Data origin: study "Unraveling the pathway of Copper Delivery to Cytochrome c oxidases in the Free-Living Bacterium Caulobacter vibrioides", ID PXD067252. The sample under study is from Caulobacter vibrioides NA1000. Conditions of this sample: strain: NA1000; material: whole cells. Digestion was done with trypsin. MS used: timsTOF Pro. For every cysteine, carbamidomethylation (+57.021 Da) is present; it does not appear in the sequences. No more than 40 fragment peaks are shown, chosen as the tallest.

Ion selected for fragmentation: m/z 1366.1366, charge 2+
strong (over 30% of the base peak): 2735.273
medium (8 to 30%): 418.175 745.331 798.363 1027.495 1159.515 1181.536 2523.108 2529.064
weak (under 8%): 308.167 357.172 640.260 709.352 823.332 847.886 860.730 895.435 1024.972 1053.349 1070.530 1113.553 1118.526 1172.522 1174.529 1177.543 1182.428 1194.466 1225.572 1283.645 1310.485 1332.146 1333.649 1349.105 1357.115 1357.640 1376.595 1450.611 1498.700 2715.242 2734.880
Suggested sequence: AGLEGAEVEDVVLGCGGPEGATGM(ox)NVAR [0.60]; alternatively another sequence or form [0.40]
Matched peaks: 1357.12 [prec-H2O 2+]; 1172.52 [y24-NH3 2+]; 709.35 [b8-H2O]; 1498.70 [y16-CH4SO]; 1118.53 [y11]; 1357.64 [prec-NH3 2+]